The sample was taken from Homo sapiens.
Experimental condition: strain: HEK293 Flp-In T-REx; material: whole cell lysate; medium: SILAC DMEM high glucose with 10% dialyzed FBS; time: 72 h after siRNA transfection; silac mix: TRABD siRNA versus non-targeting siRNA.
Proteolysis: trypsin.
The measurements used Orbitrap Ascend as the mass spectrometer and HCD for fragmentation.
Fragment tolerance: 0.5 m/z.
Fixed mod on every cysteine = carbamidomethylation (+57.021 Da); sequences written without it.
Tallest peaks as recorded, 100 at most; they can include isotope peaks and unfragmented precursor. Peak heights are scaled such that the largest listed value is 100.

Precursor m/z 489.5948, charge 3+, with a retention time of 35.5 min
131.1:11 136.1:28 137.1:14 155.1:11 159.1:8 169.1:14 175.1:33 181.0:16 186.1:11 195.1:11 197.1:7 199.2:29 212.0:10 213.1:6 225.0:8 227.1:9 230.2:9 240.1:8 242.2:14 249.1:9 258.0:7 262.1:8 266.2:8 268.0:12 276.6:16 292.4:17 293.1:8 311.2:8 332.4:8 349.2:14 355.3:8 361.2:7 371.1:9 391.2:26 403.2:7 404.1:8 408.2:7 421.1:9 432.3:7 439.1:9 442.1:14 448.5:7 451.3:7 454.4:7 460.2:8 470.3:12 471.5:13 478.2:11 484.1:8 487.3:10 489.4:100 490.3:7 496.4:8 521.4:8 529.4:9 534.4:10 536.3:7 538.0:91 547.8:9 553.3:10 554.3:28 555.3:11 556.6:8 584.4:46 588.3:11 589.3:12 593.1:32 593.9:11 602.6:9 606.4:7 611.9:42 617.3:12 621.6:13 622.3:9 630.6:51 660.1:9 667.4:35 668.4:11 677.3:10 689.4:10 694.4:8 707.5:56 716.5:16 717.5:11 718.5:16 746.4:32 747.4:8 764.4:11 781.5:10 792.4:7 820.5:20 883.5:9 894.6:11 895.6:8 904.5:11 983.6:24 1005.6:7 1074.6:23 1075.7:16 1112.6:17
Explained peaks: 155.1 [y1 +K(+8)]; 292.4 [y2 +H]; 349.2 [y3 +G]; 175.1 [y3^2]; 478.2 [y4 +E]; 606.4 [y5 +Q]; 707.5 [y6 +T]; 820.5 [y7 +I]; 983.6 [y8 +Y]; 1112.6 [y9 +E]; 677.3 [y11^2 +LQ]; 355.3 [b3 +ILQ]; 589.3 [y5-NH3]; 199.2 [a2]; 588.3 [b10^2 or y5-H2O]; 136.1 [imm. Y]
First choice: ILQEYITQEGHK(+8)
Probability correct: 99%
Next best: none found
Chemical formula: C59[13C]6H103N15[15N]2O21
Monoisotopic mass: 1465.7656 Da
Intensity explained: 20%
Protein match: AP-1 complex subunit mu-1 (AP1M1, Q9BXS5)
Protein positions: 130-141